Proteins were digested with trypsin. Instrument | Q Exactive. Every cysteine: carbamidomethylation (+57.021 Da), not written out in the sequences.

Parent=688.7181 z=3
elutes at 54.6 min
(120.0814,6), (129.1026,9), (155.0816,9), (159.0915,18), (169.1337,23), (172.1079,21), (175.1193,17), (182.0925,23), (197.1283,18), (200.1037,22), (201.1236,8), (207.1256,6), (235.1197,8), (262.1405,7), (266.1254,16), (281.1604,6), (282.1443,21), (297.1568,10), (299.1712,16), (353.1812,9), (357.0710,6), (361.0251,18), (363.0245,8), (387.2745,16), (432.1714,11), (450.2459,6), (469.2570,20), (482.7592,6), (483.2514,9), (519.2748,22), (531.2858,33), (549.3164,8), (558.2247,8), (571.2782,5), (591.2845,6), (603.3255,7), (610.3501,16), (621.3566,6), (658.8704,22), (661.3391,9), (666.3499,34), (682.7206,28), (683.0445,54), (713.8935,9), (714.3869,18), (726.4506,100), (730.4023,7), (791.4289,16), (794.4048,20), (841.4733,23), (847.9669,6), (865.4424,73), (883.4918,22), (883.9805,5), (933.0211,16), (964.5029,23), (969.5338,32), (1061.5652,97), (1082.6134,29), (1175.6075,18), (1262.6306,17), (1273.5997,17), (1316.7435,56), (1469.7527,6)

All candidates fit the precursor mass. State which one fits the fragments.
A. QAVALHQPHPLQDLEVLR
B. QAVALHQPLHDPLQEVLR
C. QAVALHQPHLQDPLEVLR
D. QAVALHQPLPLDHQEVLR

Candidate C: QAVALHQPHLQDPLEVLR. Matching the b and y ions to the spectrum gives 12 for A, 12 for B, 15 for C and 11 for D.

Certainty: 99%
Identified fragments:
ion	m/z
a2	172.1079
y1	175.1193
b2-H2O	182.0925
b2	200.1037
int(PH-CO)	207.1256
int(PH)	235.1197
int(HQ)	266.1254
b3-H2O	281.1604
b3-NH3	282.1443
b3	299.1712
b4-NH3	353.1812
y3	387.2745
int(ALHQ)	450.2459
b9-H2O 2+	482.7592
b9-NH3 2+	483.2514
int(PHLQD)	591.2845
b6-NH3	603.3255
y10 2+	610.3501
y11 2+	658.8704
b12-NH3 2+	661.3391
parent-H2O 3+	682.7206
parent-NH3 3+	683.0445
y12-H2O 2+	713.8935
y12-NH3 2+	714.3869
y6	726.4506
b7-H2O	730.4023
y13 2+	791.4289
y7	841.4733
y14 2+	847.9669
y15 2+	883.4918
y16 2+	933.0211
b9-H2O	964.5029
y8	969.5338
y9	1082.6134
y11	1316.7435
Probable co-eluting peptide: ISNPVAQFSGLDK (2+, m/z 688.37): b2 201.1236, y2 262.1405, y5 519.2748, y6 666.3499, y7 794.4048, y8 865.4424, y10 1061.5652, y11 1175.6075, y12 1262.6306